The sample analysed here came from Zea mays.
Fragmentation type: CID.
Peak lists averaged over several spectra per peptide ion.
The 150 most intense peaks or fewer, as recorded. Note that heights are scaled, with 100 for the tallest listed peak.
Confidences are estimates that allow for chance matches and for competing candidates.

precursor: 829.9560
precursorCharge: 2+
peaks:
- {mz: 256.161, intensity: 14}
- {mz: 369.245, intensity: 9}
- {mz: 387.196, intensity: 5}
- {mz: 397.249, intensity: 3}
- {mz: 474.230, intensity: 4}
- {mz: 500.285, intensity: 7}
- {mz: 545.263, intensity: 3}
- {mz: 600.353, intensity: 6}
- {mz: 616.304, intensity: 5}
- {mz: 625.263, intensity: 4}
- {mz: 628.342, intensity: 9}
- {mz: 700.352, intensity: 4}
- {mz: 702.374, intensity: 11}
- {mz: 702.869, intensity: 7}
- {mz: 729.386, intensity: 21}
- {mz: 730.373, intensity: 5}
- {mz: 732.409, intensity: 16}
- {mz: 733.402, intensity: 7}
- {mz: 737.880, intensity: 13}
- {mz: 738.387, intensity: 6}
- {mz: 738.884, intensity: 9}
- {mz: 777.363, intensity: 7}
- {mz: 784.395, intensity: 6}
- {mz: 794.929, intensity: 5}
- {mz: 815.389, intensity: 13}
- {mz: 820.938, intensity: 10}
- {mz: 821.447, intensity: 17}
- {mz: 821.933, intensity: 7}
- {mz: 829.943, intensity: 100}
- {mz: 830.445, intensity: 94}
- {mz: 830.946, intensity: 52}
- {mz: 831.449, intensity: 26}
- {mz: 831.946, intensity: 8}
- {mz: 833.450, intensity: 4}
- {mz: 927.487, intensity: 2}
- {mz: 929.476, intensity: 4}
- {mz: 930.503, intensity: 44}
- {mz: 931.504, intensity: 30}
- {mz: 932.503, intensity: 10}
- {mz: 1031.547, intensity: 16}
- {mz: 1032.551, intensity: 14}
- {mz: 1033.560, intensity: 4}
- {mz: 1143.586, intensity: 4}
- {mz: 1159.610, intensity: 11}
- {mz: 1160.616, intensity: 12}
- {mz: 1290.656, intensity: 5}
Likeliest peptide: ALALMQTPTPTHHLK (0.99)
Modifications: none | Theoretical neutral mass: 1657.8974 Da | Backbone bonds with an ion: 10 of 14 | Order not shown by the fragments: A1-L2, P10-H12, L14-K15
Peak assignments:
397.249: y3
732.409: y6
833.450: y7
930.503: y8
1031.547: y9
1159.610: y10
1290.656: y11
702.374: y12^2
737.880: y13^2
256.161: b3
369.245: b4
500.285: b5
628.342: b6
729.386: b7
927.487: b9
700.352: b13^2
600.353: a6
820.938: precursor-H2O^2
829.943: precursor^2
474.230: int LMQT
702.869: y12^2+i
733.402: y6+i
738.387: y13^2+i
738.884: y13^2+2i
821.447: precursor-H2O^2+i
830.445: precursor^2+i
830.946: precursor^2+2i
831.449: precursor^2+3i
931.504: y8+i
932.503: y8+2i
1032.551: y9+i
1033.560: y9+2i
1160.616: y10+i